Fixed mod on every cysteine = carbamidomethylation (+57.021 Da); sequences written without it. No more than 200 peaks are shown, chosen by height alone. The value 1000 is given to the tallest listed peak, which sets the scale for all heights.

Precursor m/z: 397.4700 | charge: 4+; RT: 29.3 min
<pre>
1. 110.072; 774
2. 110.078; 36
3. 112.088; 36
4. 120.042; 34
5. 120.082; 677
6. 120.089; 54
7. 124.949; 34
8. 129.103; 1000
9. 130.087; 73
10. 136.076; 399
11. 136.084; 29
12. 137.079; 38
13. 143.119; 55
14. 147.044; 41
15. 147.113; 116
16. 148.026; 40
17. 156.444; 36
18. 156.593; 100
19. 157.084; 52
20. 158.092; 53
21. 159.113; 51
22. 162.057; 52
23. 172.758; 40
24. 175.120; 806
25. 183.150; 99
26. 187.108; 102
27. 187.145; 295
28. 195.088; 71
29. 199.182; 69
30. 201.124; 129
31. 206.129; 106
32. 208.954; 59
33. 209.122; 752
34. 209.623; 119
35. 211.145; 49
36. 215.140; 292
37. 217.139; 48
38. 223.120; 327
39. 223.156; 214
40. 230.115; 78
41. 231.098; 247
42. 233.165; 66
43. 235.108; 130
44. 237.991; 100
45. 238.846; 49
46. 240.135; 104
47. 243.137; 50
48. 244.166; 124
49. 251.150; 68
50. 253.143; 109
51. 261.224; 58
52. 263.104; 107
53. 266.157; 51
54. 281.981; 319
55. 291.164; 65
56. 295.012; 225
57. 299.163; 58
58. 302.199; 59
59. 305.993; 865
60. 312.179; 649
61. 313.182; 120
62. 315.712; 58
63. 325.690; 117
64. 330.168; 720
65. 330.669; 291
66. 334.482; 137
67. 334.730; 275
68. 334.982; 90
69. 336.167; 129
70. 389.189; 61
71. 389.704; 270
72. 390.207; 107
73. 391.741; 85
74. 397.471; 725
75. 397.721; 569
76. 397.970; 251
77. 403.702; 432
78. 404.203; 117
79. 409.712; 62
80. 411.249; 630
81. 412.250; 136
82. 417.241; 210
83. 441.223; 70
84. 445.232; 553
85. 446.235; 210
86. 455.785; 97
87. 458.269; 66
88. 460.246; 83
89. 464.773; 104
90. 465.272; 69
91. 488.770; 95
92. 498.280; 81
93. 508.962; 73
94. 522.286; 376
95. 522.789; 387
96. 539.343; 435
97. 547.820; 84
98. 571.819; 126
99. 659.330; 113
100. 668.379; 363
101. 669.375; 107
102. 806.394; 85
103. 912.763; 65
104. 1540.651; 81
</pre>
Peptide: HIGHVDFLEKVHR
Match probability: 99%
Mods: none; Explained intensity: 57%; Cleavages seen: 10 of 12; Protein match: Ethanolamine-phosphate cytidylyltransferase (PCYT2, Q99447); Precursor neutral mass: 1585.851 Da
Interpreted peaks: 110.07: imm. H, 112.09: imm. R-NH3, 120.08: imm. F, 156.59: y2++, 158.09: y1-NH3+, 175.12: y1+, 195.09: internal-GH, 206.13: y3++, 215.14: internal-LE-CO, 223.12: b4++, 223.16: a2+, 235.11: internal-DF-CO, 243.14: internal-LE, 251.15: b2+, 263.10: internal-DF, 312.18: y2+, 313.18: y2+ M+1, 325.69: y5-H2O++, 330.17: b6++, 330.67: b6++ M+1, 397.47: parent++++, 397.72: parent++++ M+1, 397.97: parent++++ M+2, 403.70: b7++, 404.20: b7++ M+1, 411.25: y3+, 412.25: y3+ M+1, 445.23: b4+, 446.24: b4+ M+1, 460.25: b8++, 464.77: y7++, 465.27: y7++ M+1, 522.29: y8++, 522.79: y8++ M+1, 539.34: y4+, 571.82: y9++, 659.33: b6+, 668.38: y5+, 806.39: b7+

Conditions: Sample: Homo sapiens. Fragment ions were generated by HCD.